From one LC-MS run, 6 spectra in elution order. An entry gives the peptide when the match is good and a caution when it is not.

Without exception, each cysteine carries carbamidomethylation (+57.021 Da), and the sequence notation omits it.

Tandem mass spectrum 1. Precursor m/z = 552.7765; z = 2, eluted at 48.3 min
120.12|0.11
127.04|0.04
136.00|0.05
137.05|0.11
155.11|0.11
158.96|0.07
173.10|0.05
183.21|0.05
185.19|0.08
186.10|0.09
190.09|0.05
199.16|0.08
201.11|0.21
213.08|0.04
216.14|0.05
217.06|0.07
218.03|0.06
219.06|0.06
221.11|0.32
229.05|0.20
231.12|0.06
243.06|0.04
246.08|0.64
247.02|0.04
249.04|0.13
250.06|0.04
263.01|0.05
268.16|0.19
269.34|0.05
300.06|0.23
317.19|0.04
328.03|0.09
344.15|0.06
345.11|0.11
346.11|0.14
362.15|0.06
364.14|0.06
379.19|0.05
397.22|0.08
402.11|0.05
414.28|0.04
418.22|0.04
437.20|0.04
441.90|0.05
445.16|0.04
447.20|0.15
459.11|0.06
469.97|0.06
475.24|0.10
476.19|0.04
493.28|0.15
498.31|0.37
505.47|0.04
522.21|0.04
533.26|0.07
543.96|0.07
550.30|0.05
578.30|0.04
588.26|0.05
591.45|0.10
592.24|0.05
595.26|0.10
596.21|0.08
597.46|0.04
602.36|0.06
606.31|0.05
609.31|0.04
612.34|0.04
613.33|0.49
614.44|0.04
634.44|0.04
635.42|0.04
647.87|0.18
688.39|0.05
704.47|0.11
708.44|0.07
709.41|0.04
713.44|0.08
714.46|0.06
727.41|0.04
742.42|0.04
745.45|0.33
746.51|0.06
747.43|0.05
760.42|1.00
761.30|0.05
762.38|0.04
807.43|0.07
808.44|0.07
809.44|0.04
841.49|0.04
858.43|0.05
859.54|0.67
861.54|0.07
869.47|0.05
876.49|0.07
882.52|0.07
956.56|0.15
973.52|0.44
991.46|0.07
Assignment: MNVFDTELK(+8)
ID confidence: 0.99
Modifications: a heavy SILAC label on K9; Formula: C42[13C]6H77N9[15N]2O16S; Protein's organism: Homo sapiens
Assignments:
| m/z | ion |
|---|---|
| 760.42 | y6 |
| 859.54 | y7 |
| 246.08 | b2 |
| 613.33 | y5 |
| 973.52 | y8 |
| 498.31 | y4 |
| 229.05 | b2-NH3 |
| 268.16 | y2 |
| 956.56 | y8-NH3 |
| 137.05 | y1-H2O |
| 120.12 | imm. F |
| 345.11 | b3 |
| 155.11 | y1 |
| 595.26 | y5-H2O |
| 475.24 | b4-NH3 |
| 328.03 | b3-NH3 |
| 397.22 | y3 |
| 708.44 | b6 |
| 761.30 | y6+i |
| 614.44 | y5+i |
| 476.19 | b4-NH3+i |
| 742.42 | y6-H2O |
| 317.19 | a3 |
| 841.49 | y7-H2O |

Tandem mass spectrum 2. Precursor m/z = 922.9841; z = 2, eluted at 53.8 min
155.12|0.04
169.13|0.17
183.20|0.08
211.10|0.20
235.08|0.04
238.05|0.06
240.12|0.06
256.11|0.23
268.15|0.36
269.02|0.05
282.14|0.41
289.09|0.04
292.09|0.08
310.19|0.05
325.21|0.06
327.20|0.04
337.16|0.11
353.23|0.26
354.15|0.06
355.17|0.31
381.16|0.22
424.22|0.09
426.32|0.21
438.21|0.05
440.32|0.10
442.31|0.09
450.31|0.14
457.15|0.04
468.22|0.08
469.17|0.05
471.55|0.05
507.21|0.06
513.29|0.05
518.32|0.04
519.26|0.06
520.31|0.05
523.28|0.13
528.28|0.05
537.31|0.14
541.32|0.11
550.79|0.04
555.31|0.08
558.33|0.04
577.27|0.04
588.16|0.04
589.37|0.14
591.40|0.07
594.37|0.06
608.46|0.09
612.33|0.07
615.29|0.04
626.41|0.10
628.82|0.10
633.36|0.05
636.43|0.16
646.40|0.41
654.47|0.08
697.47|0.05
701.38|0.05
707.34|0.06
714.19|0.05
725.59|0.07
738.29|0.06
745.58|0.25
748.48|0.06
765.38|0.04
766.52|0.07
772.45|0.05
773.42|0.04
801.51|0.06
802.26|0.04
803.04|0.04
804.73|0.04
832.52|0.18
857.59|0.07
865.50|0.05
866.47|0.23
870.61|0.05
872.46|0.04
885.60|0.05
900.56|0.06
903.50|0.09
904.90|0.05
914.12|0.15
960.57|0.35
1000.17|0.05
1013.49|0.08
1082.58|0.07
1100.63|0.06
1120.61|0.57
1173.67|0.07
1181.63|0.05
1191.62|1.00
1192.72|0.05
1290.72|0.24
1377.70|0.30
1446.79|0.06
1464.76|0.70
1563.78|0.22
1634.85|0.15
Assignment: LPAVSSVACGASVGYAVTK(+8)
ID confidence: 0.99
Modifications: a heavy SILAC label on K19; Formula: C74[13C]6H133N19[15N]2O26S; Protein's organism: Homo sapiens
Assignments:
| m/z | ion |
|---|---|
| 1191.62 | y12 |
| 1464.76 | y15 |
| 1120.61 | y11 |
| 282.14 | b3 |
| 646.40 | y6 |
| 960.57 | y10 |
| 355.17 | y3 |
| 1377.70 | y14 |
| 353.23 | a4 |
| 745.58 | y7 |
| 1290.72 | y13 |
| 866.47 | y18^2 |
| 256.11 | y2 |
| 1563.78 | y16 |
| 381.16 | b4 |
| 426.32 | y4 |
| 211.10 | b2 |
| 832.52 | y8 |
| 636.43 | b7-H2O |
| 914.12 | p-H2O^2 |
| 1634.85 | y17 |
| 589.37 | y5 |
| 450.31 | b5-H2O |
| 537.31 | b6-H2O |
| 337.16 | y3-H2O |
| 440.32 | a5 |
| 626.41 | a7 |
| 903.50 | y9 |
| 183.20 | a2 |
| 468.22 | b5 |
| 1013.49 | b11 |
| 555.31 | b6 |
| 654.47 | b7 |
| 1082.58 | b12-H2O |
| 1173.67 | y12-H2O |
| 725.59 | b8 |
| 1446.79 | y15-H2O |
| 707.34 | b8-H2O |
| 1100.63 | b12 |
| 1181.63 | b13-H2O |
| 1192.72 | y12+i |
| 697.47 | a8 |
| 155.12 | y1 |

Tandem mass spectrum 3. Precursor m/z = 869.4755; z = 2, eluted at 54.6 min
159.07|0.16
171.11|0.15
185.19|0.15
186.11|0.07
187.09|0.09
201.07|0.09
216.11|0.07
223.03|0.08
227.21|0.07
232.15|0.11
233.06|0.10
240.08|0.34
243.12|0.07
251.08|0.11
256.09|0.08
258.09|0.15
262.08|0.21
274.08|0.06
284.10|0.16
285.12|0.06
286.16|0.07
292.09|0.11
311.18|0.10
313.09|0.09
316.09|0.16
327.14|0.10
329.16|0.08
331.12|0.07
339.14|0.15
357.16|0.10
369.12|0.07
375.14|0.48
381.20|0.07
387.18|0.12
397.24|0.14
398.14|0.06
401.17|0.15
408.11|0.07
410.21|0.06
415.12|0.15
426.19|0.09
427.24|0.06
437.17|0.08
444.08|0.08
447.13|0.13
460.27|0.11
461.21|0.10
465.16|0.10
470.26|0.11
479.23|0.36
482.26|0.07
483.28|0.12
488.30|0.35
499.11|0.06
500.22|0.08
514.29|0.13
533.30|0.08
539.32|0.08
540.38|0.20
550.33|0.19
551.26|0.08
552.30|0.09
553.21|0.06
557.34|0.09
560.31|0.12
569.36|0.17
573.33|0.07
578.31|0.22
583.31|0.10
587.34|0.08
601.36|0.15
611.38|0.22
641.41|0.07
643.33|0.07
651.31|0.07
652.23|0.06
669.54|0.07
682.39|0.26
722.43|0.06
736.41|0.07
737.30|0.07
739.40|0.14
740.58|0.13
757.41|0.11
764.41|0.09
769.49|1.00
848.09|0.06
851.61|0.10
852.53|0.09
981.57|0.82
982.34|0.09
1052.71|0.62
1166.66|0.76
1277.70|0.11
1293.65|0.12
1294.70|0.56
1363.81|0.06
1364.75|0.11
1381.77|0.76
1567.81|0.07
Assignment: VASVSQNAIVSAAGNIAR(+10)
ID confidence: 0.99
Modifications: a heavy SILAC label on R18; Formula: C66[13C]6H126N20[15N]4O25; Protein's organism: Homo sapiens
Assignments:
| m/z | ion |
|---|---|
| 769.49 | y8 |
| 981.57 | y10 |
| 1381.77 | y14 |
| 1166.66 | y12 |
| 1052.71 | y11 |
| 1294.70 | y13 |
| 240.08 | b3-H2O |
| 682.39 | y7 |
| 611.38 | y6 |
| 540.38 | y5 |
| 171.11 | b2 |
| 258.09 | b3 |
| 339.14 | b4-H2O |
| 185.19 | y1 |
| 739.40 | b8-H2O |
| 483.28 | y4 |
| 757.41 | b8 |
| 1277.70 | y13-NH3 |
| 1364.75 | y14-NH3 |
| 357.16 | b4 |
| 426.19 | b5-H2O |
| 256.09 | y2 |
| 329.16 | a4 |
| 369.12 | y3 |
| 1567.81 | y16 |
| 482.26 | y10-H2O^2 |
| 1363.81 | y14-H2O |

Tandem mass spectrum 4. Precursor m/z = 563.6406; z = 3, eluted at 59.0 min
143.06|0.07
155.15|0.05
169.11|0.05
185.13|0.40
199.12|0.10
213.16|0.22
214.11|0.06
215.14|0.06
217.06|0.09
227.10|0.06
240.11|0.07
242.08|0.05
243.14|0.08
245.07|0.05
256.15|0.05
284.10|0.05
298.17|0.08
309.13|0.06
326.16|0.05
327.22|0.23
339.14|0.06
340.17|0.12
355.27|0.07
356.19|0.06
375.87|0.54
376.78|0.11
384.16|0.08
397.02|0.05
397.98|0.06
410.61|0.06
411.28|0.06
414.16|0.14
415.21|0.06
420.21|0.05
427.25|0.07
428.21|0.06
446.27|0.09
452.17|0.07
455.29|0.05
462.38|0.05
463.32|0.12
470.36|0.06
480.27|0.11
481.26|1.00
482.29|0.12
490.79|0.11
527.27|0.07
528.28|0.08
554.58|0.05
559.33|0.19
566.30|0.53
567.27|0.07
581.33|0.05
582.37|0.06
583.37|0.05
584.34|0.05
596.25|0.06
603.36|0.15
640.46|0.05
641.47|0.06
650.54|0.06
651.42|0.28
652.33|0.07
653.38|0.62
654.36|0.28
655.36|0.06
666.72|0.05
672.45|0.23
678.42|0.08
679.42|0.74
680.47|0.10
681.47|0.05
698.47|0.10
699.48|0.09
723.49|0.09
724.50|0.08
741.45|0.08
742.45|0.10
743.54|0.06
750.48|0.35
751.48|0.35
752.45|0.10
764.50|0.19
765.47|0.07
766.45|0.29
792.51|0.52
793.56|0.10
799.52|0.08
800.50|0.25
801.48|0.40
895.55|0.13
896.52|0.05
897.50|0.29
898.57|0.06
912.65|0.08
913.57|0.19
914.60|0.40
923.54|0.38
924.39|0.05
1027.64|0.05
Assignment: R(+10)GDINLLMLGDPGTAK(+8)
ID confidence: 0.99
Modifications: a heavy SILAC label on R1 and a heavy SILAC label on K16; Formula: C59[13C]12H123N15[15N]6O23S; Protein's organism: Homo sapiens
Assignments:
| m/z | ion |
|---|---|
| 481.26 | y5 |
| 679.42 | b6 |
| 653.38 | y7 |
| 566.30 | b5 |
| 792.51 | b7 |
| 923.54 | b8 |
| 766.45 | y8 |
| 897.50 | y9 |
| 654.36 | y7+i |
| 651.42 | a6 |
| 327.22 | y3 |
| 764.50 | a7 |
| 463.32 | y5-H2O |
| 482.29 | y5+i |
| 340.17 | b6^2 |
| 793.56 | b7+i |
| 680.47 | b6+i |
| 723.49 | b14-H2O^2 |
| 384.16 | y4 or y8^2 |
| 567.27 | b5+i |
| 898.57 | y9+i |
| 339.14 | b3 |
| 924.39 | b8+i |
| 155.15 | y1 |
| 462.38 | b8^2 |

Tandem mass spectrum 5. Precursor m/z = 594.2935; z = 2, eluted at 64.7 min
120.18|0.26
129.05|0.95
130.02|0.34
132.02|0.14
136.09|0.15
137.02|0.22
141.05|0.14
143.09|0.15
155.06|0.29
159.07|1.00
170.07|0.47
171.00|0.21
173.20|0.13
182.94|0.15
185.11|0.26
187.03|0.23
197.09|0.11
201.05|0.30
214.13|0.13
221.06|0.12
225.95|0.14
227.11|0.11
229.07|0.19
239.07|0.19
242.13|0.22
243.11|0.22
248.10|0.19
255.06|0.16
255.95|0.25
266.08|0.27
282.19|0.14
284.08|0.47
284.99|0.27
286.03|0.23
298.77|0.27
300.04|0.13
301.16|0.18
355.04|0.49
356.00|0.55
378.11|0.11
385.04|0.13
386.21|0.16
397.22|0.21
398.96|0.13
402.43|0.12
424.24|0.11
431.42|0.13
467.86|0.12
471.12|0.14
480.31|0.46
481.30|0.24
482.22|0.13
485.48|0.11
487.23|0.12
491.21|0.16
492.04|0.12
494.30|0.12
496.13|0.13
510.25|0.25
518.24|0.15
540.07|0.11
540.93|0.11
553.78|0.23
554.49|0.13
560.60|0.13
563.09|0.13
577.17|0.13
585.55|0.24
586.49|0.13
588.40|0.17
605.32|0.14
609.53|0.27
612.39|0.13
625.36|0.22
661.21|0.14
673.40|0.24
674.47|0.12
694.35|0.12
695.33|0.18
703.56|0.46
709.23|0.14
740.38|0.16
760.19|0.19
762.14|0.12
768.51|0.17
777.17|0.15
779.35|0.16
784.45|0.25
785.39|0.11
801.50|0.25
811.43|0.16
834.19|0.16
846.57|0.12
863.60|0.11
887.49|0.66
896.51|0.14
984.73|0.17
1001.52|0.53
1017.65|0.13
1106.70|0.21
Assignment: WNFDDLLEK(+8)
ID confidence: 0.99
Modifications: a heavy SILAC label on K9; Formula: C49[13C]6H78N10[15N]2O17; Protein's organism: Homo sapiens
Assignments:
| m/z | ion |
|---|---|
| 887.49 | y7 |
| 1001.52 | y8 |
| 284.08 | y2 |
| 155.06 | y1 |
| 266.08 | y2-H2O |
| 510.25 | y4 |
| 625.36 | y5 |
| 137.02 | y1-H2O |
| 397.22 | y3 |
| 301.16 | b2 |
| 740.38 | y6 |
| 661.21 | b5-NH3 |
| 563.09 | b4 |

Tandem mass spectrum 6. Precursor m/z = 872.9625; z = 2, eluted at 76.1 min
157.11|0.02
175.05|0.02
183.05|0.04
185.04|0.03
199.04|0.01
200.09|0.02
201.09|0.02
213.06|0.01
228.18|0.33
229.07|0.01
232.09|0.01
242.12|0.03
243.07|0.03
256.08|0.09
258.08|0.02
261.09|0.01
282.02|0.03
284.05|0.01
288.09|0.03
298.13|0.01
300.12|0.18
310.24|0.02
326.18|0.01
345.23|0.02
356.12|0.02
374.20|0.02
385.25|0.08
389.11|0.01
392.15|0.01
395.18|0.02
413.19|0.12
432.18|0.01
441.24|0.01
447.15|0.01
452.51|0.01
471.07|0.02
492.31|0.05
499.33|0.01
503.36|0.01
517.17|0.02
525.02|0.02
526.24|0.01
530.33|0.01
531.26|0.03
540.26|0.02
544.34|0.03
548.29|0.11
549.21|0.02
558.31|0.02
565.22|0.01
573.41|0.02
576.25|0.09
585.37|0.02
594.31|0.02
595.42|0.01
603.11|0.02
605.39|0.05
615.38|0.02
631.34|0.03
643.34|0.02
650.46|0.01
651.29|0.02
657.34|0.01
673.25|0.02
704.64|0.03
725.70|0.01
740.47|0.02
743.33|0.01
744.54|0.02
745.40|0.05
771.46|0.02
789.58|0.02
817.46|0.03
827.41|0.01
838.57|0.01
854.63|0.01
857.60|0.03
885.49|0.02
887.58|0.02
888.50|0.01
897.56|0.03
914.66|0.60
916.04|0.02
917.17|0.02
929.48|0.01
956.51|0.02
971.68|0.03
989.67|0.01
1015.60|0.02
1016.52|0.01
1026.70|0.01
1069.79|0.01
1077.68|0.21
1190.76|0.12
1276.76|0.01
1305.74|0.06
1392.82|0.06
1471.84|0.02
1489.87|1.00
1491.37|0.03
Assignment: CALMEALVLISNQFK(+8)
ID confidence: 0.80
Assignments:
| m/z | ion |
|---|---|
| 413.19 | y3-NH3 |
| 605.39 | b5 |
| 631.34 | y5 |
| 544.34 | y4 |
| 857.60 | y7 |
| 345.23 | b3 |
| 789.58 | b7 |

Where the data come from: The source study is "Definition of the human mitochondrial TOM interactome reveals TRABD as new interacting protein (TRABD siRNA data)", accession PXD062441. Organism: Homo sapiens. Sample details: strain: HEK293 Flp-In T-REx; material: whole cell lysate; medium: SILAC DMEM high glucose with 10% dialyzed FBS; time: 72 h after siRNA transfection; silac mix: TRABD siRNA versus non-targeting siRNA. The digesting enzyme was trypsin. Instrument = Orbitrap Ascend; fragmentation = HCD. Fragment m/z values are accurate only to about 0.5.